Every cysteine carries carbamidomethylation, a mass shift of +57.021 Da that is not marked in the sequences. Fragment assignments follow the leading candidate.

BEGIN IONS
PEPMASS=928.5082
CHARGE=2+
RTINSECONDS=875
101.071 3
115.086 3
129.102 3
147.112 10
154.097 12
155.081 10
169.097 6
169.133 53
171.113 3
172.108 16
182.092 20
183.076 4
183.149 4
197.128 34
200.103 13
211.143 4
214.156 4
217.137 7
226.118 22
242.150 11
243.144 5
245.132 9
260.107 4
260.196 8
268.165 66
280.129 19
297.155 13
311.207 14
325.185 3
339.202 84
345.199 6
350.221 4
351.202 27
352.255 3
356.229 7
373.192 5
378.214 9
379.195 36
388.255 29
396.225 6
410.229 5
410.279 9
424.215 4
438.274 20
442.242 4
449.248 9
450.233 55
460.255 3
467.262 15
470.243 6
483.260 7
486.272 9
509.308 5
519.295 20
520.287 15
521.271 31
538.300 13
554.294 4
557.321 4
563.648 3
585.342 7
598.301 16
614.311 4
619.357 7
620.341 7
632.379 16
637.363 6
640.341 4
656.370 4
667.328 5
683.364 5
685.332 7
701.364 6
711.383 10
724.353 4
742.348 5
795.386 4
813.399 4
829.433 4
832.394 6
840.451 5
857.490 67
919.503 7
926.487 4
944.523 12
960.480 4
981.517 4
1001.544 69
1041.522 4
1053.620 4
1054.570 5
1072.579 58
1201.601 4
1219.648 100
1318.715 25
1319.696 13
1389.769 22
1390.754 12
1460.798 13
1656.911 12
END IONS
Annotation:
mz,ion
101.071,a_1
129.102,y_1-H2O
147.112,y_1
169.097,AP internal
169.133,PV-CO internal
171.113,VA internal
172.108,a_2
182.092,b_2-H2O
183.076,b_2-NH3
197.128,PV internal
200.103,b_2
214.156,QL-CO internal
217.137,LM-CO internal
226.118,PQ internal
242.150,QL internal
245.132,LM internal
260.107,MGA internal
260.196,y_2
268.165,APV internal
280.129,b_3-NH3
297.155,b_3
339.202,PQL internal
373.192,QLM internal
378.214,b_4-H2O
379.195,b_4-NH3
388.255,y_4
396.225,b_4
438.274,PVAAV internal
449.248,b_5-H2O
450.233,b_5-NH3
467.262,b_5
470.243,PQLM internal
519.295,y_5
520.287,b_6-H2O
521.271,b_6-NH3
538.300,b_6
585.342,PVAAVF internal
598.301,PQLMGA internal
619.357,b_7-H2O
620.341,b_7-NH3
632.379,y_6
637.363,b_7
857.490,y_8
919.503,precursor-H2O^2+
944.523,y_9
981.517,b_11-H2O
1001.544,y_10
1054.570,y_11-H2O
1072.579,y_11
1219.648,y_12
1318.715,y_13
1460.798,y_15
1656.911,y_17
What it could be:
1. QAPVAAVFAGSPQLMGAIK (secure)
Mass error: -0.4 ppm
Bonds covered: 15 of 18
Neutral mass: 1855.002 Da

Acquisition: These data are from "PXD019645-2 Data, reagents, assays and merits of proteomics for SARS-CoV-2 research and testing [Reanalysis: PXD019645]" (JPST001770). Protein cleavage by trypsin. The mass spectrometer used for acquisition was Orbitrap Fusion Lumos.